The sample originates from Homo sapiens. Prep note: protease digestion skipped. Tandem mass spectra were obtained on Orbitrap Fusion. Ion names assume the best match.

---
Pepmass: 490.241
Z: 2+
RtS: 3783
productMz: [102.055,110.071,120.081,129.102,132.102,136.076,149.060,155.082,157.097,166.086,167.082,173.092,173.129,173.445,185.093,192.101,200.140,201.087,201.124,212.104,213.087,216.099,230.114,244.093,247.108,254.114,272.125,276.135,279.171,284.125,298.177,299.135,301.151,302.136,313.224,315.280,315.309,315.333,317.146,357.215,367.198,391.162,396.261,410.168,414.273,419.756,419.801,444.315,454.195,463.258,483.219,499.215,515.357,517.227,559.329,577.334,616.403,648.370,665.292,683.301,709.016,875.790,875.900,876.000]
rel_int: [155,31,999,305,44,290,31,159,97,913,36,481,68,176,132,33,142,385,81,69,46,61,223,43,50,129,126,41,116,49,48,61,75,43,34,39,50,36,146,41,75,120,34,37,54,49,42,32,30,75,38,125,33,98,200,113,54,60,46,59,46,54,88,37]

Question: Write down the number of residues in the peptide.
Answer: Residues: 9.

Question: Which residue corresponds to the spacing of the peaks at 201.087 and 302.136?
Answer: With a residue mass of 101.048, threonine (T) matches the gap of 101.049.

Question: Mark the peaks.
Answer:
imm. E	102.055
imm. F	120.081
internal SP-CO	157.097
y1	166.086
internal SP-H2O	167.082
a2	173.092
internal SL-CO	173.129
internal SP	185.093
b2	201.087
internal SL	201.124
internal TQ-H2O	212.104
internal QS	216.099
internal TQ	230.114
internal SPS-H2O	254.114
internal SPS	272.125
y2	279.171
b3-H2O	284.125
internal PSL	298.177
internal TQS-H2O	299.135
b3	302.136
internal TQS	317.146
y4	463.258
b5-H2O	499.215
b5	517.227
b7-H2O	683.301

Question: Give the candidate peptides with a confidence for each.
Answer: AETQSPSLF (very high)

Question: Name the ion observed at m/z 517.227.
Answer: It is b5 at m/z 517.227: the first 5 residues (AETQS), charge 1+.

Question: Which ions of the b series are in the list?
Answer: b2, b3 and b5.